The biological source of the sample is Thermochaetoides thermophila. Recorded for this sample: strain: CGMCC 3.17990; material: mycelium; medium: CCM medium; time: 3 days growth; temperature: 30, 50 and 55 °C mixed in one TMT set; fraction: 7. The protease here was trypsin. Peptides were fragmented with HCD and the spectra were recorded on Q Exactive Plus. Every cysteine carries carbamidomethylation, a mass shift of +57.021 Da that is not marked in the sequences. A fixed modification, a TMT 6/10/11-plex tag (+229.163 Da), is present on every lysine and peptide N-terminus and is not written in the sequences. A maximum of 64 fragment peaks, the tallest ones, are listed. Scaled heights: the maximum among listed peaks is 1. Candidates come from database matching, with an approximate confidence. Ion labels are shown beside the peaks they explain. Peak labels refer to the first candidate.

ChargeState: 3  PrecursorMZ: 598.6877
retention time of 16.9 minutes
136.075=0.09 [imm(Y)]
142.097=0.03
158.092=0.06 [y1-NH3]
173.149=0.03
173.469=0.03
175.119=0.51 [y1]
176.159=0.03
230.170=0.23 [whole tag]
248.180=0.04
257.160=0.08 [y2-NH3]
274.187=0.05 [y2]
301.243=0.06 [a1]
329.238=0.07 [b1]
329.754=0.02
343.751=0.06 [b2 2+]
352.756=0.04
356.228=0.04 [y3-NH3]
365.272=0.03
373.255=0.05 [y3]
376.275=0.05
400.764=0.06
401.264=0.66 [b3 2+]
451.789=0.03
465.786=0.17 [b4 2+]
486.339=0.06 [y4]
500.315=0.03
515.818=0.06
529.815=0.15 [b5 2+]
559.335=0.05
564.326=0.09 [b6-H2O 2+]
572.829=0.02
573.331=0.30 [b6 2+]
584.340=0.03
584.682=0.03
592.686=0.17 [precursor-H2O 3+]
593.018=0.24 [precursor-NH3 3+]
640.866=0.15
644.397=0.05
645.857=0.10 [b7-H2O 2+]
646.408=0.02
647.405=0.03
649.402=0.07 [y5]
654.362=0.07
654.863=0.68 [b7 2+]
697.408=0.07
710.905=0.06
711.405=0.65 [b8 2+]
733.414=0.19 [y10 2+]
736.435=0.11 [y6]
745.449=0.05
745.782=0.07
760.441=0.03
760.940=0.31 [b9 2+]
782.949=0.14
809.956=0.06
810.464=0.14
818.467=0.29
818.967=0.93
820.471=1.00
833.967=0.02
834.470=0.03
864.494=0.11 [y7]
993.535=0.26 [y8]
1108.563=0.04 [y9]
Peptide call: VKDEQSYIVVR [high]
Modifications: only the fixed ones | Calculated monoisotopic mass: 1793.0453 Da | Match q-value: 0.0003 | From protein: GOLD domain-containing protein (CTHT_0058050, G0SCQ4) | Protein positions: 144-154 | Taxon: Chaetomium thermophilum | Observed mass: 1793.041 Da | Order not shown by the fragments: none